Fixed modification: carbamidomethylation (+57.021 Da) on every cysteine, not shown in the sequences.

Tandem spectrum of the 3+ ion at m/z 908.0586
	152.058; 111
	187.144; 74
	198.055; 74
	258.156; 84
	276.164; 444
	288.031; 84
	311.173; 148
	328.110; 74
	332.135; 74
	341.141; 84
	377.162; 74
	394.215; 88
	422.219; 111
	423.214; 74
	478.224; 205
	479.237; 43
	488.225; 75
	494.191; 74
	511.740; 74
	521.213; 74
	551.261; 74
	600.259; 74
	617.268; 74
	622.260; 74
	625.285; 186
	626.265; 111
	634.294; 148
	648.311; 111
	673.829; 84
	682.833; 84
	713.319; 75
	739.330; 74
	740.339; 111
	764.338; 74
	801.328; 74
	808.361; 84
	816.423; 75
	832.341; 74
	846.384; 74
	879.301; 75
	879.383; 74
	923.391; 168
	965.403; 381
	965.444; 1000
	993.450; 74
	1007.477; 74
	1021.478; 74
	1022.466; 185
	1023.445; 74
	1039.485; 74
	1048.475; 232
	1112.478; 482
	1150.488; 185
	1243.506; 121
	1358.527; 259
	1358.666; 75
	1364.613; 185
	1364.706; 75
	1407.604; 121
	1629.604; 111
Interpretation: DPHGNIECVQTLDMM[Oxidation]PENFSDTR
Certainty: 0.85
Also possible: DPHGNIECVQTLDM[Oxidation]MPENFSDTR 0.15
Explained intensity: 51% | Protein: 6-phosphogluconolactonase (pgl, Q8X926) | Location: 207-229 | Species: Escherichia coli | Neutral mass: 2721.154 Da | Residues whose order the peaks leave open: D1-N5, E7-Q10, P16-E17, S20-D21, T22-R23
Peak identities (first sequence): 258.156 y2-H2O | 276.164 y2 | 332.135 b3-H2O | 478.224 y4 | 521.213 b5 | 617.268 b6-NH3 | 622.260 y10++ | 625.285 y5 | 626.265 b11++ | 634.294 b6 | 648.311 int PHGNIE | 739.330 y6 | 740.339 b13++ | 879.383 b15++ | 965.444 y8 | 1112.478 y9 | 1150.488 b10 | 1243.506 y10 | 1358.527 y11 | 1364.613 b12

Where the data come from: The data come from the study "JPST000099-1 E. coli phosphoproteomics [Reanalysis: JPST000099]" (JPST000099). Taxon: Escherichia coli. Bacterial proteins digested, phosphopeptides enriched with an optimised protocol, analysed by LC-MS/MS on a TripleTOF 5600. Recorded for this sample: extract: phosphopeptide enrichment. enzyme=trypsin. Which instrument? TripleTOF 5600.